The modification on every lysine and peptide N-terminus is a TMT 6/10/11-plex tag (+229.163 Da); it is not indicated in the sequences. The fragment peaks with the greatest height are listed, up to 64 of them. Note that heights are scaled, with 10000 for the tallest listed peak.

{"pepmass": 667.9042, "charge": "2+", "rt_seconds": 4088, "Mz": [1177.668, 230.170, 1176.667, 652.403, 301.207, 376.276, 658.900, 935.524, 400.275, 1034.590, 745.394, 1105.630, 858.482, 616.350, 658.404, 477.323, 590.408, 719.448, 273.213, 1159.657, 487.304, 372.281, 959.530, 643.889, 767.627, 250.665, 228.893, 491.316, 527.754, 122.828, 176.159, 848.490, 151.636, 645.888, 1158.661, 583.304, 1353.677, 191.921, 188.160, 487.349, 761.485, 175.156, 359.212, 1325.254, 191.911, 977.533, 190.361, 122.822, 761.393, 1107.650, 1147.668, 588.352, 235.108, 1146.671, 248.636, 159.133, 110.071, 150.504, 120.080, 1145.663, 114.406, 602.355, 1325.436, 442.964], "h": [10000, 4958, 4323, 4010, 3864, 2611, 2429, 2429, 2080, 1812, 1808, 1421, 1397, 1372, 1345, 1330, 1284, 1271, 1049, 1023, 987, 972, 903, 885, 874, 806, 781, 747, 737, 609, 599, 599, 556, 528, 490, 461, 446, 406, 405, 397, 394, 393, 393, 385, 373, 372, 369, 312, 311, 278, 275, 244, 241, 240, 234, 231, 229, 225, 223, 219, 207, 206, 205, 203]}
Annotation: 230.170 cleaved tag | 273.213 a(1) | 301.207 b(1) | 372.281 a(2) | 376.276 y(1) | 400.275 b(2) | 477.323 y(2) | 487.304 b(3) | 588.352 a(4) | 590.408 y(3) | 616.350 b(4) | 658.900 precursor-H2O++ | 719.448 y(4) | 745.394 b(5) | 848.490 y(5) | 858.482 b(6) | 935.524 y(6) | 959.530 b(7) | 1034.590 y(7)
Best match: AVSEELTK, 99%
Mods: only the fixed ones; Chemical formula: C53[13C]8H105N11[15N]2O19; Monoisotopic mass: 1333.7859 Da; Matched intensity: 47%; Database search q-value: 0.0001; Order taken from the database: none

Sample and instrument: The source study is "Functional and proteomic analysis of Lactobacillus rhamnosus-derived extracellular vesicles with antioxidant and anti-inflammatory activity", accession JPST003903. The sample derives from Lacticaseibacillus rhamnosus. Protein digestion was performed with trypsin. MS/MS fragmentation: HCD.